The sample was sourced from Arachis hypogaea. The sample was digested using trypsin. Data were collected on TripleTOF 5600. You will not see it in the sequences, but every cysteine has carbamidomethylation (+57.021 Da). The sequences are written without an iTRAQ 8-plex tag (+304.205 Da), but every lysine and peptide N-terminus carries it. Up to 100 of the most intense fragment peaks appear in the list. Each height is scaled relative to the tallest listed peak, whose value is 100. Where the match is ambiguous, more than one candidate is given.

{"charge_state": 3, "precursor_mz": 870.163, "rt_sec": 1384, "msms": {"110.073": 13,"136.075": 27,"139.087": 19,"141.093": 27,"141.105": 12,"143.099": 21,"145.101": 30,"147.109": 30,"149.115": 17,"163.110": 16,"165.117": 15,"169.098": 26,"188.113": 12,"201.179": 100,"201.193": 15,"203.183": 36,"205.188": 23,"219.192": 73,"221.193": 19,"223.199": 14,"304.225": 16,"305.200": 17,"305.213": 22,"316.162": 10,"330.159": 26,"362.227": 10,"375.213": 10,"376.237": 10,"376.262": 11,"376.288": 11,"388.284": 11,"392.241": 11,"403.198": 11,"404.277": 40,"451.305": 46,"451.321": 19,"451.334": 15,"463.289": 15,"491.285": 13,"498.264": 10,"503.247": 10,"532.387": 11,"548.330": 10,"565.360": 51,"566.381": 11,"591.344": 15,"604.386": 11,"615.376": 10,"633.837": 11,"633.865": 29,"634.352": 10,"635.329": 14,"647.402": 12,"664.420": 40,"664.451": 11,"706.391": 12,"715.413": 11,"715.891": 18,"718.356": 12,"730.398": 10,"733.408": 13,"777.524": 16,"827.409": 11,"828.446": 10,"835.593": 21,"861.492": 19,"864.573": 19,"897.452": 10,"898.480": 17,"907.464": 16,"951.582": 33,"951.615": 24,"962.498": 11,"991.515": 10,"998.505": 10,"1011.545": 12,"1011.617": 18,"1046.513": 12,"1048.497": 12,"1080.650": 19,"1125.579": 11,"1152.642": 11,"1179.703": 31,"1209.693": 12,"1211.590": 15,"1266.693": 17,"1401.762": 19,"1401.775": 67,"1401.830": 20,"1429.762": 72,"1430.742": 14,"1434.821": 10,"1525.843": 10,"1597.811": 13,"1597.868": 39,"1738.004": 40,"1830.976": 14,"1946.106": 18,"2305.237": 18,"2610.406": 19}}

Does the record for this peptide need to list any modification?
No, nothing to report.

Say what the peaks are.
ion	m/z
y1	451.321
y2	565.360
y3	664.420
y4	777.524
y6	1011.617
y8	1179.703
b1	404.277
b3	951.615
b4	1080.650
b5	1209.693
b6	1266.693
b6^2	633.865
b7	1429.762
b9	1597.868
y2-17	548.330
y3-17	647.402
b7-18^2	706.391
a1	376.288
a7	1401.775
int PAFS	403.198
immonium Y	136.075
whole tag	305.213

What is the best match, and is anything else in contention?
VKDEEGYPAFSLVNK (0.99)

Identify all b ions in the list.
b1, b3, b4, b5, b6, b7 and b9.